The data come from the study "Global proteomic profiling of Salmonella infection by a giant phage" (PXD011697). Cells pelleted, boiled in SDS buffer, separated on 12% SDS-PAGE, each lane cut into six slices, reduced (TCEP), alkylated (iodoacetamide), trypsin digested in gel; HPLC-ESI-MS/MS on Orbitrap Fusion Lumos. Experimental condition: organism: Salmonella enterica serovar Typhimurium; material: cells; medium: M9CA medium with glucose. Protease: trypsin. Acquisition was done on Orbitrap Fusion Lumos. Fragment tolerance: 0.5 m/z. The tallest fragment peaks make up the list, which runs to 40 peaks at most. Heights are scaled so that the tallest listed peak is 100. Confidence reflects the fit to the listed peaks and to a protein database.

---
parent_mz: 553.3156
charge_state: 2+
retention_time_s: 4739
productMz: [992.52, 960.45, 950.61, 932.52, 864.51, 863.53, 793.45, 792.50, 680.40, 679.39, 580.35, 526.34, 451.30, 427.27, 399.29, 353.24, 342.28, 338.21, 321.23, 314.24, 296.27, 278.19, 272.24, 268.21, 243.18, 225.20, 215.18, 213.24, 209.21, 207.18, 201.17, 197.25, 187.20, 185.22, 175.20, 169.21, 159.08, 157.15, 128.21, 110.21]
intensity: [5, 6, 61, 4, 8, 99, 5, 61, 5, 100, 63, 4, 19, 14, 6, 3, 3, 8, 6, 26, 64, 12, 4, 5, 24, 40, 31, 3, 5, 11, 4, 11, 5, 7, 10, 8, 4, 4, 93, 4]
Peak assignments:
m/z 175.20: y1 +R
m/z 338.21: y2 +Y
m/z 451.30: y3 +I
m/z 580.35: y4 +E
m/z 679.39: y5 +V
m/z 792.50: y6 +L
m/z 863.53: y7 +A
m/z 950.61: y8 +S
m/z 243.18: b2 +[Acetyl]-LS
m/z 314.24: b3 +A
m/z 427.27: b4 +L
m/z 526.34: b5 +V
m/z 157.15: y1-H2O
m/z 321.23: y2-NH3
m/z 932.52: y8-H2O
m/z 225.20: b2-H2O
m/z 296.27: b3-H2O
m/z 128.21: a1
m/z 215.18: a2
m/z 399.29: a4
m/z 680.40: y5+i
m/z 793.45: y6+i
m/z 864.51: y7+i
Best hit: [Acetyl]-LSALVEIYR, probability 85%; or something unlisted, probability 15%
Mods: acetylation on the N-terminus | Monoisotopic mass: 1104.6179 Da | Precursor mass error: -1.1 ppm | Explained intensity: 88% | Bonds covered: 8 of 8 | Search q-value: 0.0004 | Neutral mass: 1104.617 Da